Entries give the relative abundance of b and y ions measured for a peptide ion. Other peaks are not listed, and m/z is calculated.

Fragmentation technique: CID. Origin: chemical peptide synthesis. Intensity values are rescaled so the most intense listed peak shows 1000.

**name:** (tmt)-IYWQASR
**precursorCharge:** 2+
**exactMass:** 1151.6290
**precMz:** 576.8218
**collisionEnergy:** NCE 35
#Product m/z	int	Ion
175.119	60	y1
231.127	10	y4++
262.151	20	y2
333.188	40	y3
343.254	290	b1
461.247	70	y4
506.318	320	b2
647.326	260	y5
692.397	270	b3
810.389	1000	y6
820.456	470	b4
891.493	380	b5
978.525	300	b6
END

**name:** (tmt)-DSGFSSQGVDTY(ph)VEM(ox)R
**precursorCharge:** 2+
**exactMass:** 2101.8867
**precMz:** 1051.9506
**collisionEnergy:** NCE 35
#Product m/z	int	Ion
322.154	30	y2
345.197	190	b1
432.229	70	b2
451.197	20	y3
489.251	80	b3
550.265	30	y4
554.723	10	y8++
636.319	220	b4
647.263	40	y10++
690.779	10	y11++
723.351	180	b5
734.295	10	y12++
793.295	100	y5
807.829	20	y13++
810.383	100	b6
836.340	30	y14++
879.856	60	y15++
894.343	600	y6
938.442	290	b7
995.463	280	b8
1009.370	540	y7
1094.532	350	b9
1108.438	50	y8
1165.459	180	y9
1209.558	1000	b10
1293.518	30	y10
1310.606	80	b11
1380.550	80	y11
1467.582	100	y12
1553.636	60	b12
1614.651	50	y13
1652.704	120	b13
1671.672	50	y14
1758.704	220	y15
1781.747	140	b14
1928.782	60	b15
END

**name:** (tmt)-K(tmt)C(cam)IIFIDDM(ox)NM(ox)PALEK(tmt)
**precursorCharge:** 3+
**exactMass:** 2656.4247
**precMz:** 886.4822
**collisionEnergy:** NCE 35
#Product m/z	int	Ion
376.276	151	y1
393.750	30	y5++
430.775	61	b3++
487.317	151	b4++
505.318	151	y2
524.289	30	y7++
560.851	242	b5++
617.393	273	b6++
618.402	182	y3
674.907	606	b7++
689.440	61	y4
712.834	61	y10++
732.420	545	b8++
769.376	61	y11++
786.492	1000	y5
805.938	182	b9++
860.543	61	b3
862.959	303	b10++
933.528	61	y6
936.477	636	b11++
973.627	91	b4
1020.522	121	b13++
1047.571	61	y7
1077.064	91	b14++
1120.695	61	b5
1141.585	151	b15++
1194.606	61	y8
1233.779	91	b6
1309.633	91	y9
1348.806	61	b7
1424.660	30	y10
1463.833	30	b8
END

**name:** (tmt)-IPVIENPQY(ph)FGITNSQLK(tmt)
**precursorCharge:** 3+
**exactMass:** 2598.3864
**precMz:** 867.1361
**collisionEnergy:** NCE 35
#Product m/z	int	Ion
343.254	190	b1
376.276	931	y1
440.307	34	b2
460.274	69	y6++
489.360	638	y2
516.816	52	y7++
539.375	121	b3
545.327	103	y8++
617.418	327	y3
618.861	310	y9++
652.460	155	b4
704.450	414	y4
740.376	86	y10++
781.502	310	b5
804.405	276	y11++
818.493	1000	y5
852.932	707	y12++
895.545	638	b6
909.953	69	y13++
919.541	569	y6
974.474	138	y14++
992.598	448	b7
1031.016	138	y15++
1032.625	103	y7
1089.646	241	y8
1120.656	172	b8
1129.077	52	y17++
1236.715	172	y9
1363.686	241	b9
1479.745	34	y10
1510.754	103	b10
1567.776	86	b11
1680.860	86	b12
END

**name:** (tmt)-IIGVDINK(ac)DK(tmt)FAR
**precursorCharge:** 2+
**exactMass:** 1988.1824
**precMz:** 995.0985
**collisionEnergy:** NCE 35
#Product m/z	int	Ion
343.254	130	b1
456.338	160	b2
513.360	160	b3
612.428	120	b4
631.875	160	y8++
727.455	460	b5
738.922	420	y10++
750.482	850	y4
767.433	20	y11++
798.990	30	b10++
823.975	180	y12++
840.539	80	b6
865.509	60	y5
872.524	40	b11++
908.043	140	b12++
954.582	1000	b7
1035.615	50	y6
1124.688	40	b8
1149.658	110	y7
1239.715	630	b9
1262.742	400	y8
1377.769	140	y9
1476.837	40	y10
1533.859	240	y11
1596.973	60	b10
1646.943	170	y12
1744.041	10	b11
1815.078	50	b12
END

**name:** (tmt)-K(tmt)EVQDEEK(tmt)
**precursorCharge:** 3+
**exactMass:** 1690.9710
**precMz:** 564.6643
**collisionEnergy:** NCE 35
#Product m/z	int	Ion
294.218	20	b1++
358.739	200	b2++
375.198	10	y4++
376.276	180	y1
408.273	190	b3++
439.227	20	y5++
472.302	140	b4++
488.761	90	y6++
505.318	140	y2
529.816	1000	b5++
553.282	80	y7++
587.428	20	b1
594.337	110	b6++
634.361	430	y3
658.859	110	b7++
716.471	10	b2
749.388	120	y4
815.539	10	b3
877.446	70	y5
976.515	70	y6
1058.625	40	b5
1105.557	20	y7
END

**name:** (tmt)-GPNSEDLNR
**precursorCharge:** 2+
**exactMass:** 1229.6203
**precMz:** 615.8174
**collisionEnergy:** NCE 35
#Product m/z	int	Ion
175.119	20	y1
259.140	10	y4++
287.192	40	b1
289.162	20	y2
367.177	40	y6++
402.246	720	y3
472.725	10	y8++
498.287	70	b3
517.273	200	y4
585.319	80	b4
646.315	10	y5
714.362	200	b5
733.348	30	y6
829.389	1000	b6
942.473	130	b7
944.443	100	y8
1056.516	150	b8
END

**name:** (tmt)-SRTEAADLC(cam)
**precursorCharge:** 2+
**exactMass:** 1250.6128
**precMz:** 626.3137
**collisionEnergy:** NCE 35
#Product m/z	int	Ion
292.133	20	y2
352.200	40	b4++
387.719	10	b5++
423.238	40	b6++
473.303	10	b2
480.751	1000	b7++
537.293	220	b8++
549.234	20	y5
574.351	40	b3
678.276	10	y6
703.394	20	b4
774.431	20	b5
779.324	10	y7
845.468	20	b6
960.495	60	b7
1073.579	60	b8
END

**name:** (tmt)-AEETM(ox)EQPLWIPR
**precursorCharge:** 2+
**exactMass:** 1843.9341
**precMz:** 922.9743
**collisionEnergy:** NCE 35
#Product m/z	int	Ion
559.292	500	b3
781.472	1000	y6
909.531	500	y7
1064.477	500	b7
END

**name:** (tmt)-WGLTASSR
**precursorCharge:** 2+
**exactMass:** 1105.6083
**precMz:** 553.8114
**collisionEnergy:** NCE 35
#Product m/z	int	Ion
175.119	170	y1
210.614	20	y4++
262.151	40	y2
349.183	50	y3
416.250	370	b1
420.220	100	y4
473.271	220	b2
521.268	340	y5
586.355	420	b3
634.352	160	y6
687.403	450	b4
691.373	1000	y7
758.440	510	b5
845.472	420	b6
932.504	300	b7
END

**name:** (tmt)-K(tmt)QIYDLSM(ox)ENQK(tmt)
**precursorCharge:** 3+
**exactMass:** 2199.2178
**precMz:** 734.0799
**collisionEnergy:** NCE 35
#Product m/z	int	Ion
358.247	53	b2++
376.276	105	y1
414.789	105	b3++
496.321	105	b4++
504.334	105	y2
553.834	1000	b5++
610.376	316	b6++
618.377	211	y3
653.892	211	b7++
686.834	53	y9++
747.420	105	y4
791.931	158	b9++
848.953	105	b10++
894.455	53	y5
912.982	105	b11++
981.487	105	y6
991.634	105	b4
1094.571	158	y7
END

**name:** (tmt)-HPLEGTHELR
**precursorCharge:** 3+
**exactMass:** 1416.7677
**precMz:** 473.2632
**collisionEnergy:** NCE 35
#Product m/z	int	Ion
175.119	103	y1
184.118	23	b1++
232.645	69	b2++
277.656	287	y4++
288.203	483	y2
289.187	230	b3++
328.180	103	y5++
353.708	345	b4++
356.690	517	y6++
367.229	1000	b1
382.219	184	b5++
417.246	207	y3
421.212	126	y7++
432.742	57	b6++
501.272	161	b7++
526.280	517	y9++
554.305	345	y4
565.793	689	b8++
577.366	207	b3
622.335	149	b9++
655.352	92	y5
706.409	253	b4
712.374	368	y6
763.430	57	b5
841.416	414	y7
864.478	69	b6
954.500	23	y8
1051.553	11	y9
END